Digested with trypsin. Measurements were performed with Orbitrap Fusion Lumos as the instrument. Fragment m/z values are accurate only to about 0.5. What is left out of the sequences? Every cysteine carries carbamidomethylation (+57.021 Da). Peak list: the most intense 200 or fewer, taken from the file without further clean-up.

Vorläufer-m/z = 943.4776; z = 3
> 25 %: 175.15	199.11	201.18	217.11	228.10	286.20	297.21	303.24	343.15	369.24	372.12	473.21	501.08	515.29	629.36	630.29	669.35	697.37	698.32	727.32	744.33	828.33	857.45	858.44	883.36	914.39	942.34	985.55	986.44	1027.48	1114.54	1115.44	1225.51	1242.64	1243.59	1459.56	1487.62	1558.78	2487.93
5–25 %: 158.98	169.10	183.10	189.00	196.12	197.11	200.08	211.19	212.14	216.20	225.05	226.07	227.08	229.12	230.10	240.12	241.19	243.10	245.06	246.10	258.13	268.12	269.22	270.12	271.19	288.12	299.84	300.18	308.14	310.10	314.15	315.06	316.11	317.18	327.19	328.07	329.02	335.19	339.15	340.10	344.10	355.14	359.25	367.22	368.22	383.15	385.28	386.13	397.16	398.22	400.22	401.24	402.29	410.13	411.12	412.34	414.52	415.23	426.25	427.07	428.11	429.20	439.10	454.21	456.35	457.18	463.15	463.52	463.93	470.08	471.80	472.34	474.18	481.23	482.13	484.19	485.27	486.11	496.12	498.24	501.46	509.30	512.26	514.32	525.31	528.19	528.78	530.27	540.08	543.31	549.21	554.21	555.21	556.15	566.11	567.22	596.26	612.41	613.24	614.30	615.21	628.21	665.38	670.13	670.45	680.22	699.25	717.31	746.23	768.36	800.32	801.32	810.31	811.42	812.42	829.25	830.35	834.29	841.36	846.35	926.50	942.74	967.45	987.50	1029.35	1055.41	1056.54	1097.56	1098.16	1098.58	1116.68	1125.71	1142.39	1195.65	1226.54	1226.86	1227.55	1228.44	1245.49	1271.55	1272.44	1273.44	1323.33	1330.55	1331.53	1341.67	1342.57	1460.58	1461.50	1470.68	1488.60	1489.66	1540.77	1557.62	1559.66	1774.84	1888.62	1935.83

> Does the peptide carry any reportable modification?
Negative.

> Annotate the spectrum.
175.15 (y1 +R), 303.24 (y2 +K), 402.29 (y3 +V), 515.29 (y4 +L), 258.13 (y4(2+)), 629.36 (y5 +N), 857.45 (y7 +LD), 429.20 (y7(2+)), 985.55 (y8 +Q), 1114.54 (y9 +E), 1242.64 (y10 +Q), 1341.67 (y11 +V), 1470.68 (y12 +E), 372.12 (b3 +TNR), 501.08 (b4 +E), 299.84 (b5(2+) +P), 697.37 (b6 +V), 828.33 (b7 +M), 471.80 (b8(2+) +N), 1055.41 (b9 +L), 528.19 (b9(2+)), 1271.55 (b11 +SE), 1487.62 (b13 +SE), 1097.56 (y9-NH3), 1540.77 (y13-NH3), 355.14 (b3-NH3), 484.19 (b4-NH3), 810.31 (b7-H2O), 473.21 (a4), 669.35 (a6), 800.32 (a7), 1027.48 (a9), 744.33 (y6 or b13(2+)), 829.25 (b7+i), 1056.54 (b9+i), 1115.44 (y9+i), 1243.59 (y10+i), 1488.60 (b13+i)

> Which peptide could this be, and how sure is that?
TNREPVMNLSESEVQEQLDNLVKR (99%)

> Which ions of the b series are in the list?
b3, b4, b5, b6, b7, b8, b9, b11 and b13.